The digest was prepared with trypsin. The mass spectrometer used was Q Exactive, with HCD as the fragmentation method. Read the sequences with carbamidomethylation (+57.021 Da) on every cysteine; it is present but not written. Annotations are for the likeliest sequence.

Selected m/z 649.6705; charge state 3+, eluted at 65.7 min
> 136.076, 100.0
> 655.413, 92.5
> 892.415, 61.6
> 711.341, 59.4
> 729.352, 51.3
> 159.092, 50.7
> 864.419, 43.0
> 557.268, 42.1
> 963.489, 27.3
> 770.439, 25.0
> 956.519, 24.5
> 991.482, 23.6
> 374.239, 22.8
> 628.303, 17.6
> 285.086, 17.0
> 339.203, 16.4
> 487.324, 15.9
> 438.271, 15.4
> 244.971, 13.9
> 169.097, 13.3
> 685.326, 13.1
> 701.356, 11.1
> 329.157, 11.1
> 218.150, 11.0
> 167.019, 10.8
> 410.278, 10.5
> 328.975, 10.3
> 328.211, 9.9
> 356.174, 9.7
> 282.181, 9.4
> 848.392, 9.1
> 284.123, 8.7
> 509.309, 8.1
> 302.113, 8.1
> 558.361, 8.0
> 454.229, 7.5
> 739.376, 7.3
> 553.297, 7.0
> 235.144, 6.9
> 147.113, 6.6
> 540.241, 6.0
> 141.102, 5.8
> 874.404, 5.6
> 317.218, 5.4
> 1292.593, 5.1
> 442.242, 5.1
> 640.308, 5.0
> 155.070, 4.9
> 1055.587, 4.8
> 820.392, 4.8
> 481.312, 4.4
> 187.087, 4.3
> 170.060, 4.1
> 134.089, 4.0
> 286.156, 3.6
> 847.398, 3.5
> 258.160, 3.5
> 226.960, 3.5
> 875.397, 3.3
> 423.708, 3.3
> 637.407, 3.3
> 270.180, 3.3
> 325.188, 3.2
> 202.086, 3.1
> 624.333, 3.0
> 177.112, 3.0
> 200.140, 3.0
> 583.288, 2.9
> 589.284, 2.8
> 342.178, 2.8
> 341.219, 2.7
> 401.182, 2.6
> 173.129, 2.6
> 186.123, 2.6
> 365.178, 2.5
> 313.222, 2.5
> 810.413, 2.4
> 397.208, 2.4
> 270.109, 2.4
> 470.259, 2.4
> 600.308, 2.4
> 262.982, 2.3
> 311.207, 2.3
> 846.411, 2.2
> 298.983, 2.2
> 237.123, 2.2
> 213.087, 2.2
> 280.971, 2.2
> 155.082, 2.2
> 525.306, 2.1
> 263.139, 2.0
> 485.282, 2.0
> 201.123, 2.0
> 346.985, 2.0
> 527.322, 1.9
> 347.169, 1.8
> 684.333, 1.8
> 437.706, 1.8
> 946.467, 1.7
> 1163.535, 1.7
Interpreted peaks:
y1 +K 147.11
y2 +A 218.15
y3 +V 317.22
y4 +G 374.24
y5 +L 487.32
y6 +A 558.36
y7 +P 655.41
y7++ 328.21
y8 +D 770.44
y9 +W 956.52
y10 +V 1055.59
b3 +RGD 329.16
b4 +I 442.24
b5 +D 557.27
b6 +A 628.30
b7 +T 729.35
b7++ 365.18
b8 +Y 892.42
b9 +V 991.48
b10++ +W 589.28
b11 +D 1292.59
y2-H2O 200.14
y2-NH3 201.12
b5-NH3 540.24
b7-H2O 711.34
b7-H2O++ 356.17
b8-H2O 874.40
b8-NH3 875.40
b8-H2O++ 437.71
a6 600.31
a7 701.36
a8 864.42
a9 963.49
int PA-CO 141.10
int PA 169.10
int DP 213.09
int YV-CO 235.14
int VW-CO 258.16
int YV 263.14
int LGV 270.18
int PAL 282.18
int DPA 284.12
int VW 286.16
int WD 302.11
int PALG 339.20
int ALGV 341.22
int DPAL 397.21
int VWD 401.18
int PALGV 438.27
int PALGVA 509.31
imm Y 136.08
imm W 159.09
Peptide call: RGDIDATYVWDPALGVAK
Assignment confidence: very high, 99%
Lower-ranked matches: -
PTMs: none | Molecular formula: C88H135N23O27 | Share of listed intensity explained: 81% | Bond coverage: 15 of 17 | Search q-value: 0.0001 | Precursor neutral mass: 1945.990 Da | Order not fixed by the main ion series: R1-D3